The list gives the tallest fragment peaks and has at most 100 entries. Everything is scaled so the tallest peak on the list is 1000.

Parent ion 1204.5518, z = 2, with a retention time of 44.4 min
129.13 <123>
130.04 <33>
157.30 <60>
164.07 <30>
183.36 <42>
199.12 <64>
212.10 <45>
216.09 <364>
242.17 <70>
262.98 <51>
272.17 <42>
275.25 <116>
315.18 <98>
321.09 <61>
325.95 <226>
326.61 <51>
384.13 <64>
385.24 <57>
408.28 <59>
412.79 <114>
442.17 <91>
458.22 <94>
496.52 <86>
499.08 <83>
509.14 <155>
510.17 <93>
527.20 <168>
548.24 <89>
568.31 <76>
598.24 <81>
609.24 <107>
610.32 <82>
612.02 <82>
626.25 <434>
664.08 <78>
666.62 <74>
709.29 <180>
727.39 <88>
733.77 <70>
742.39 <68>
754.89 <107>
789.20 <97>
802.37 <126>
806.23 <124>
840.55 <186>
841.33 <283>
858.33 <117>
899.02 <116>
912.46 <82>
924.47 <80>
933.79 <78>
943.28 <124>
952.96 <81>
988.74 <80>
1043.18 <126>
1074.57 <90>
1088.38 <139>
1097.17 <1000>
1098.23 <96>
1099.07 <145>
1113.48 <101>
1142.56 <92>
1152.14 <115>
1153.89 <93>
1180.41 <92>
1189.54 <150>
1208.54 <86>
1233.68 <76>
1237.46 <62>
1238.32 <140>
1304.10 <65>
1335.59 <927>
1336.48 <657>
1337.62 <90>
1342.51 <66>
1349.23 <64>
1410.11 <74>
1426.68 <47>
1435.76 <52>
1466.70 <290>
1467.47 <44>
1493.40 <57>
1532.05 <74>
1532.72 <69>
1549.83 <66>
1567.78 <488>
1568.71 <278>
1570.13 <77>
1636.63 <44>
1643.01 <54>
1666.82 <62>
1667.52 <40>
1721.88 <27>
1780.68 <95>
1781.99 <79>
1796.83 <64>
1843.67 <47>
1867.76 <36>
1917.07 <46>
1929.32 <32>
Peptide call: SQPLDSNVTMPSTEDEESWKK
Chance of being right: 99%
Mods: none; Calculated monoisotopic mass: 2407.0849 Da; Precursor error: +1.7 ppm; Share of listed intensity explained: 46%; Bonds covered: 11 of 20; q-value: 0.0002; Precursor neutral mass: 2407.089 Da; Order not shown by the fragments: S1-Q2, P3-D5, S12-D15, S18-W19
Peak identities: y2+ +KK 275.25 | y4+ +SW 548.24 | y6+ +EE 806.23 | y10+ 1238.32 | y11+ +P 1335.59 | y12+ +M 1466.70 | y12++ 733.77 | y13+ +T 1567.78 | y14+ +V 1666.82 | y15+ +N 1780.68 | y16+ +S 1867.76 | y19++ +PLD 1097.17 | b2+ +SQ 216.09 | b7+ 742.39 | b8+ +V 841.33 | y1-H2O+ 129.13 | y13-H2O+ 1549.83 | y20-H2O++ 1152.14 | b2-NH3+ 199.12 | b4-H2O+ 408.28 | b9-H2O+ 924.47 | b17-NH3+ 1843.67 | a11+ 1142.56 | y11+ isotope 1336.48 | y13+ isotope 1568.71

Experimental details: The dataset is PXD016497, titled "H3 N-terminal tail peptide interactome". The sample was sourced from Xenopus laevis. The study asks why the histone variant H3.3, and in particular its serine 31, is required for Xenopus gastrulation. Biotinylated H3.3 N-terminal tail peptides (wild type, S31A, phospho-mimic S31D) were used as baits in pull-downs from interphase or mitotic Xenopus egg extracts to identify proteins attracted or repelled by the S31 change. Protein digestion was performed with trypsin. Spectra from Orbitrap Fusion, fragmentation method HCD. MS2 resolution: low (0.5 m/z tolerance).